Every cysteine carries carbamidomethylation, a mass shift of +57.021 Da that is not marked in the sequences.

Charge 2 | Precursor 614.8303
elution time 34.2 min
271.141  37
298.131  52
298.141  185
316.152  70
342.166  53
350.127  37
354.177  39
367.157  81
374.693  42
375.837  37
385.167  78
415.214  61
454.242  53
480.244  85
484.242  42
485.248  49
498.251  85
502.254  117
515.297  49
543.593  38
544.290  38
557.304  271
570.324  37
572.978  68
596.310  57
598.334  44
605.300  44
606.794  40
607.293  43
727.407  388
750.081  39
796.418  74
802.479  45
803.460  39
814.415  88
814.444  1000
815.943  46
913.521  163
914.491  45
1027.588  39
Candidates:
1. DSLVSIGPGVER - high, 90%
Mods: none
Formula: C52H89N15O19
Share of listed intensity explained: 62%
Bond coverage: 4 of 11
Species: Caulobacter vibrioides
Neutral mass: 1227.646 Da
Marked peaks: 557.304 = y5, 727.407 = y7, 814.444 = y8, 913.521 = y9, 316.152 = b3, 415.214 = b4, 502.254 = b5, 596.310 = y6-H2O, 796.418 = y8-H2O, 298.141 = b3-H2O, 484.242 = b5-H2O

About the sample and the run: The sample originates from Caulobacter vibrioides NA1000. Sample conditions: strain: NA1000; material: whole cells. Digestion protease: trypsin. The experiment used timsTOF Pro as its mass spectrometer.